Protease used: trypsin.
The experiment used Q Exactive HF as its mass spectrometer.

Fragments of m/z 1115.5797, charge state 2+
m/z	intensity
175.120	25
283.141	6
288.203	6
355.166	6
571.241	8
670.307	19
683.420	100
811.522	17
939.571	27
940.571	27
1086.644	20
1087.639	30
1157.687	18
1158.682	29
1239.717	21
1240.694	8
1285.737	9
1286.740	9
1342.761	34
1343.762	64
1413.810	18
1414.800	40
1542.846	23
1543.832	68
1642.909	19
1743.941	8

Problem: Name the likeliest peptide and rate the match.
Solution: GVDSETVEAGQAFGAKPGQILR
Reliability: near certain, 99%

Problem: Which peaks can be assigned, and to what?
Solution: 175.120 y1+; 283.141 internal PGQ; 288.203 y2+; 571.241 b6-H2O+; 670.307 b7-H2O+; 683.420 y6+; 811.522 y7+; 939.571 y9+; 940.571 y9+ M+1; 1086.644 y10+; 1157.687 y11+; 1285.737 y12+; 1286.740 y12+ M+1; 1342.761 y13+; 1413.810 y14+; 1542.846 y15+

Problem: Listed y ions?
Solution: y1, y2, y6, y7, y9, y10, y11, y12, y13, y14 and y15.

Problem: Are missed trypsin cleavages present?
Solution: There are none.